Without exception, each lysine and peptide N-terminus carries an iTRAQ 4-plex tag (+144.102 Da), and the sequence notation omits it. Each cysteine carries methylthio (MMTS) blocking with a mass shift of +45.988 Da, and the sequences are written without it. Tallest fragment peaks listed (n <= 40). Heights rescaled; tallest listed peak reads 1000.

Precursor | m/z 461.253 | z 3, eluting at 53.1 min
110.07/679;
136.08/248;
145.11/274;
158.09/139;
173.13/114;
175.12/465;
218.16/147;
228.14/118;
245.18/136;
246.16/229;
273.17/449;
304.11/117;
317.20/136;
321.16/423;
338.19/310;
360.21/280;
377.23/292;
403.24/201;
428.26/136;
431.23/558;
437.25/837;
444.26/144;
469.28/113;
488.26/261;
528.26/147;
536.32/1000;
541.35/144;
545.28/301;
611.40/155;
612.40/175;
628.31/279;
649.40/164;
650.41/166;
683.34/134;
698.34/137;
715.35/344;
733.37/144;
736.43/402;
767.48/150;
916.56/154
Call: QSQGTSLVVYR
Est. probability: 0.99
Modified residues: only the fixed ones
Elemental formula: C57[13C]3H100N17[15N]O19
Matched intensity: 59%
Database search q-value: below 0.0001
Protein's organism: Acidithiobacillus ferrooxidans
Measured neutral mass: 1380.737 Da
Annotated peaks: Y immonium 136.08, y1-NH3 158.09, y1 175.12, a1 245.18, b1 273.17, y2-NH3 321.16, y2 338.19, b2 360.21, y3 437.25, b3 488.26, b4-NH3 528.26, y4 536.32, b4 545.28, b5-H2O 628.31, y5 649.40, b6-H2O 715.35, b6 733.37, y6 736.43

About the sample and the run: Source organism: Acidithiobacillus ferrooxidans ATCC 53993. Digest: trypsin. Spectra from TripleTOF 5600.